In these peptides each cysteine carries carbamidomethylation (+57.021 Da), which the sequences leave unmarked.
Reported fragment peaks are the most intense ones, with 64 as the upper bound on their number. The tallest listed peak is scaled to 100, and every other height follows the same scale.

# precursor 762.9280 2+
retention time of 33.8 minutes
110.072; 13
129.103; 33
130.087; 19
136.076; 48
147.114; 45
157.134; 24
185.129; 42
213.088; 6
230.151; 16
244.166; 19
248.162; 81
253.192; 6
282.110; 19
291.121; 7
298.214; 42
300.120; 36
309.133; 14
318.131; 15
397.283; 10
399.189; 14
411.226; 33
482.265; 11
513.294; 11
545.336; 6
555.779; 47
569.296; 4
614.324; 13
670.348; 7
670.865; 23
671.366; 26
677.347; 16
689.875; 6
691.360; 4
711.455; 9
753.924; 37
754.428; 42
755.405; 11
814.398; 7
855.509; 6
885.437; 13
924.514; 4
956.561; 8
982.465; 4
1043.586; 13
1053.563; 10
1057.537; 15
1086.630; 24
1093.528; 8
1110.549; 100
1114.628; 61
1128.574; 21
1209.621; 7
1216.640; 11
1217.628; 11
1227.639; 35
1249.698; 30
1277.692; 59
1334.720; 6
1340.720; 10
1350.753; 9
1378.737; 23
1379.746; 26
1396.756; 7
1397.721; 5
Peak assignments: 129.103 -> y1-H2O, 130.087 -> y1-NH3, 136.076 -> immonium Y, 147.114 -> y1, 157.134 -> a2, 185.129 -> b2, 230.151 -> y2-H2O, 248.162 -> y2, 298.214 -> b3, 397.283 -> b4, 399.189 -> y8-NH3++, 411.226 -> y3, 482.265 -> y4, 513.294 -> b11-H2O++, 555.779 -> y11-H2O++, 569.296 -> y5, 614.324 -> y12++, 670.348 -> y6, 670.865 -> y13++, 671.366 -> y13++ isotope, 689.875 -> b14++, 711.455 -> b7, 753.924 -> prec-H2O++, 754.428 -> prec-H2O++ isotope, 814.398 -> y8, 855.509 -> b9, 956.561 -> b10, 1043.586 -> b11, 1057.537 -> y10, 1086.630 -> a12, 1114.628 -> b12, 1128.574 -> y11, 1209.621 -> y12-H2O, 1227.639 -> y12, 1249.698 -> a13, 1277.692 -> b13, 1340.720 -> y13, 1350.753 -> a14, 1378.737 -> b14, 1379.746 -> b14 isotope
Sequence: ALIVASRGSTSAYTK [high, 99%]
Mods: none; Calculated monoisotopic mass: 1523.8308 Da; Precursor mass error: +7.0 ppm; Matched intensity: 74%; Cleavages seen: 11 of 14; From protein: Snurportin-1 (SNUPN, O95149)

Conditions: The specimen is from Homo sapiens. Digest: trypsin. Fragmented by HCD.